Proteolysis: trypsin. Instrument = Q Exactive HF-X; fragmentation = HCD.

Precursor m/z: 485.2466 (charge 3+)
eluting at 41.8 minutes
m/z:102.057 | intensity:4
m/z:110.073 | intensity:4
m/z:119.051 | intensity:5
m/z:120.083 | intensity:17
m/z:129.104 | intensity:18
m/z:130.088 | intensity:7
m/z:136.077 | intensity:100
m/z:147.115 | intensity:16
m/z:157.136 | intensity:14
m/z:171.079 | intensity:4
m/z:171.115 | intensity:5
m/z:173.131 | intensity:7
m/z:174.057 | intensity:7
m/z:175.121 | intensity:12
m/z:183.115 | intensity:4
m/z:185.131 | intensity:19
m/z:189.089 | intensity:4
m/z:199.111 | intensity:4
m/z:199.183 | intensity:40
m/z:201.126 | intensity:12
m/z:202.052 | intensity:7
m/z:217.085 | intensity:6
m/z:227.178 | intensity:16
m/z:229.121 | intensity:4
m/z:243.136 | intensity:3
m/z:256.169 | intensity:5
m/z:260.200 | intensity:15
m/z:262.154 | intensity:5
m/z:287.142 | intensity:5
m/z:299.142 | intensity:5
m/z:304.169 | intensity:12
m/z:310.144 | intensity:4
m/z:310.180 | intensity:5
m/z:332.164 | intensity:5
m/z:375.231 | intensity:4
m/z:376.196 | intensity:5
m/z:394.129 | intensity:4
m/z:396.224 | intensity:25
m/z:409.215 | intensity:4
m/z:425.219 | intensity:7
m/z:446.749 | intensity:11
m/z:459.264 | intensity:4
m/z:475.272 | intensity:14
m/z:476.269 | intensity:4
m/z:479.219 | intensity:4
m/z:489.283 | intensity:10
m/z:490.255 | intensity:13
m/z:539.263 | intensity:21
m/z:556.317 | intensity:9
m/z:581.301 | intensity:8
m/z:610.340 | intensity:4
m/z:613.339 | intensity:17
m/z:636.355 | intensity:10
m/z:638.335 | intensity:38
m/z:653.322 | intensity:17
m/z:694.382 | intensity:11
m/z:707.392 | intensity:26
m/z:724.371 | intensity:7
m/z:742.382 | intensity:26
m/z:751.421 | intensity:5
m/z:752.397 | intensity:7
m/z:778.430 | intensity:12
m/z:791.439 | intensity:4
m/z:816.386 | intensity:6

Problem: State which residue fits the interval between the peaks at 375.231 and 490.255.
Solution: The residue mass of asparagine (N) with deamidation is 115.027, which matches the gap of 115.024.

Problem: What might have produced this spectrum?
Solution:
1. KAGAFYYYN(deam)DIK (confidence 99%)

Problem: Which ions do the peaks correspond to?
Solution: 136.077 immonium Y | 638.335 b6 | 129.104 y1-H2O | 653.322 y5 | 120.083 immonium F | 147.115 y1 | 260.200 y2 | 475.272 b5 | 490.255 y4 | 130.088 y1-NH3 | 816.386 y6 | 394.129 internal YN(deam)D | 375.231 y3 | 610.340 a6 | 183.115 b2-NH3

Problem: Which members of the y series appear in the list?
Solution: y1, y2, y3, y4, y5 and y6.

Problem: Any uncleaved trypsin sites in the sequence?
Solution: Total missed: 1 (after K1).

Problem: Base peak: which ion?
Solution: That's immonium Y at m/z 136.077, in other words the immonium ion of tyrosine.